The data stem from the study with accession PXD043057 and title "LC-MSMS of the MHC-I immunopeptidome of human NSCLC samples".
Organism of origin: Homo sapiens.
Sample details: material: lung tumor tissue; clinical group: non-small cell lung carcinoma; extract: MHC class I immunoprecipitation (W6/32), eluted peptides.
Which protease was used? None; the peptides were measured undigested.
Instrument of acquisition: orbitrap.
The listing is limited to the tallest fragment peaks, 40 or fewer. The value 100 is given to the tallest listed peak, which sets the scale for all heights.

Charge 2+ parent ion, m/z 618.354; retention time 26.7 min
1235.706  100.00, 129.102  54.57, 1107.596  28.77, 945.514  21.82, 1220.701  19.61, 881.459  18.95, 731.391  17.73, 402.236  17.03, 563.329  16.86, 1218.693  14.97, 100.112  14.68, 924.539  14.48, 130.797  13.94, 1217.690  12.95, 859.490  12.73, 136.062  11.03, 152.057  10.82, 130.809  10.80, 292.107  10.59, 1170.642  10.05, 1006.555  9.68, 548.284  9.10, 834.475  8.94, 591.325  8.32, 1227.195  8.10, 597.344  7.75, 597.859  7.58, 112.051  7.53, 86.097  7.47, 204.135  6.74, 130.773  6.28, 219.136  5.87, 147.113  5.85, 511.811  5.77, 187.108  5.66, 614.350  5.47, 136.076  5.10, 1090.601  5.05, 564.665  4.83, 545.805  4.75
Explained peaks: 147.113 y1 +K, 204.135 y2 +G, 402.236 y4 +PT, 731.391 y7 +TVE, 859.490 y8 +K, 1006.555 y9 +F, 1107.596 y10 +T, 834.475 b7, 129.102 y1-H2O, 187.108 y2-NH3, 1235.706 precursor
Rank 1: KTFKTVEPTGK
Confidence in the match: 0.99
Calculated mass: 1234.6921 Da
Intensity explained: 47%
Cleavages seen: 7 of 10
Protein: RNA-binding protein RO60 (RO60, P10155)
Position in protein: 359-369
Measured neutral mass: 1234.693 Da